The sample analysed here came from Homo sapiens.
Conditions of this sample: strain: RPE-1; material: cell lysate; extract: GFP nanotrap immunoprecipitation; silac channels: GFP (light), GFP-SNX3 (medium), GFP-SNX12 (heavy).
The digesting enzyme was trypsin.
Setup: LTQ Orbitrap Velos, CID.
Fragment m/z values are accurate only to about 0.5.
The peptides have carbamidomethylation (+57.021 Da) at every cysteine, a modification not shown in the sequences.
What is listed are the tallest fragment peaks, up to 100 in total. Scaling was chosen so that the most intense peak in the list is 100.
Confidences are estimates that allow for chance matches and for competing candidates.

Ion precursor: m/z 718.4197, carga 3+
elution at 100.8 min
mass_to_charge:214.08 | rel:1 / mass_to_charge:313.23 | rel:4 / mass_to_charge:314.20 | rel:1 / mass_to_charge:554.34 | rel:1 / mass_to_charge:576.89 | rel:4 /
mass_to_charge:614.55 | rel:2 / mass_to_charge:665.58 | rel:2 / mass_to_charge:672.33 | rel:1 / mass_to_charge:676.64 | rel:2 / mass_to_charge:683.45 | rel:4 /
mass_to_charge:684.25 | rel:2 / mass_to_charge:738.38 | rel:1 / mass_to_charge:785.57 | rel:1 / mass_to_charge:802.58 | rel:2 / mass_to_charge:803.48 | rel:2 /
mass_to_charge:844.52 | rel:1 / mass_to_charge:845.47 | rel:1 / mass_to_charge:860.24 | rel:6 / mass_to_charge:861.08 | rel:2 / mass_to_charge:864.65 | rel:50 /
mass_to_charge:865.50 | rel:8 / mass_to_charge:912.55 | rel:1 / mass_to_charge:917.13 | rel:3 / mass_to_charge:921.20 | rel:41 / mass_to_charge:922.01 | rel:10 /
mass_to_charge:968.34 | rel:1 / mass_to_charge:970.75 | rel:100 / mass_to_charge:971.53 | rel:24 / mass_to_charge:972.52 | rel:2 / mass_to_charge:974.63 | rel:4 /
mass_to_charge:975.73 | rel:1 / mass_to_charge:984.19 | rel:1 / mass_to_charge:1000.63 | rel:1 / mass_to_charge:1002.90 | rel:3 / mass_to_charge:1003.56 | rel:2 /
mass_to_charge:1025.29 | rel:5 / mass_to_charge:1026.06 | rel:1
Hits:
- NVVLPTETEVAPAK[Label:13C(6)15N(2)]DVTLLK[Label:13C(6)15N(2)] [60%]
Neutral mass: 2152.237 Da
Marked peaks: b3 313.23 | y16^2 864.65 | y17^2 921.20 | y18^2 970.75